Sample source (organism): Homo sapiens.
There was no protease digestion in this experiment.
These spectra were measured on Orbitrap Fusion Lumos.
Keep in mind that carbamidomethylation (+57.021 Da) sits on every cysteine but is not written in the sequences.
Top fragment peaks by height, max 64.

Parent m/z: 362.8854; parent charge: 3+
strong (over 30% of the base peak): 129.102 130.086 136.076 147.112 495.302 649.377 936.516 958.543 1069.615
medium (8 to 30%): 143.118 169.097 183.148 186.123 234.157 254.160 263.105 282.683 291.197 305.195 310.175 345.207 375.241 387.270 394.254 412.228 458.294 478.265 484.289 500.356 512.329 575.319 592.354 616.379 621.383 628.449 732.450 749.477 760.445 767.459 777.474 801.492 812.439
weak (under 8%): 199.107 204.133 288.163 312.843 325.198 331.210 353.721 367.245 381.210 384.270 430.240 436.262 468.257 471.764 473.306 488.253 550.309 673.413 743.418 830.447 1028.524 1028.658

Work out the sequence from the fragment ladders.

Neutral mass 1085.634 Da (precursor m/z 362.8854, 3+).

y ladder from the C-terminus, baseline water + proton = 19.018:
y1 147.112: +128.094 = K
y2 310.175: +163.063 = Y
y3 381.210: +71.035 = A
y4 478.265: +97.055 = P
y5 575.319: +97.054 = P
y(n) 958.543: +383.224 = a stretch of undetermined residues
MH+ exceeds the last y ion by 128.10, corresponding to K

b-ion ladder, read starting at the N-terminus, from a single proton (1.007):
b(n) 384.270: +383.263 = a stretch of undetermined residues
b(n) 512.329: +128.059 = Q
b(n) 777.474: +265.145 = tentatively H + K, order unknown
Difference between MH+ less water and the last b ion: 291.16 = tentatively K + Y, order unknown

Between the cleavages of b 384.270 and y 958.543, by the precursor mass: 255.16 = tentatively R + V, order unknown

Combined: K[255.16]QPPAYK. These steps give only the mass of each gap.

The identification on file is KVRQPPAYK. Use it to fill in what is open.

The gap of 255.16 is VR, calculated 255.170.
Peptide mass: 1085.635 Da (calculated).

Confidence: 0.99
Ions assigned:
y1 147.112
y2 310.175
y3 381.210
y4 478.265
y5 575.319
y5++ 288.163
y7++ 430.240
y8 958.543
b3 384.270
b4 512.329
b5++ 305.195
b6++ 353.721
b7 777.474
y1-H2O 129.102
y1-NH3 130.086
b3-NH3 367.245
b4-NH3 495.302
b5-NH3 592.354
b6-NH3++ 345.207
b7-NH3 760.445
a7 749.477
int. PA 169.097
imm(Y) 136.076